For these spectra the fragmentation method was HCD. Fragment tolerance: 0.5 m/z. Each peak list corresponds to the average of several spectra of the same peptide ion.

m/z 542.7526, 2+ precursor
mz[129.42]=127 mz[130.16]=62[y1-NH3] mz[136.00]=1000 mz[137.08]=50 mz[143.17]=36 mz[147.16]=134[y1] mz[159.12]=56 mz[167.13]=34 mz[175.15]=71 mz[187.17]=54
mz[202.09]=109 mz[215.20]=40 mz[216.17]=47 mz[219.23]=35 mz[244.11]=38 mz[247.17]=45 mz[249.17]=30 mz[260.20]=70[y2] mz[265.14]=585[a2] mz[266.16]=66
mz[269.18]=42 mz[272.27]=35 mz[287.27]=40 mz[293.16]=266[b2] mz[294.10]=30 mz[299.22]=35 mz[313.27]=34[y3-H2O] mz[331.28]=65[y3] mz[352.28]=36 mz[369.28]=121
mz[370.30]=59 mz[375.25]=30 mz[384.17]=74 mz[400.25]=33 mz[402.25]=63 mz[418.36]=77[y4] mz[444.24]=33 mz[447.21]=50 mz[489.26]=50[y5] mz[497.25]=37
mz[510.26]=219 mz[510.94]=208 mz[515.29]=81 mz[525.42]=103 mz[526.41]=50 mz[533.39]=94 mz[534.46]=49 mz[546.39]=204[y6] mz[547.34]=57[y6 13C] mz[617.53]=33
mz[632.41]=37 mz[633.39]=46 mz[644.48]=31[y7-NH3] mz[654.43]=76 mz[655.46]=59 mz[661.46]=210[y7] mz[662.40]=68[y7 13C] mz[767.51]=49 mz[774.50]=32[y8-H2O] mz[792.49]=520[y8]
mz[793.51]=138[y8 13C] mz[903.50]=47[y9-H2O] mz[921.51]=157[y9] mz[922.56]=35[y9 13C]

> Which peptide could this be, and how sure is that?
YEMDGASAIK
Estimated probability: 0.99

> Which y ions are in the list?
y1, y2, y3, y4, y5, y6, y7, y8 and y9.

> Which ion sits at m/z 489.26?
The peak at m/z 489.26 comes from y5, that is, the last 5 residues (ASAIK), charge 1+.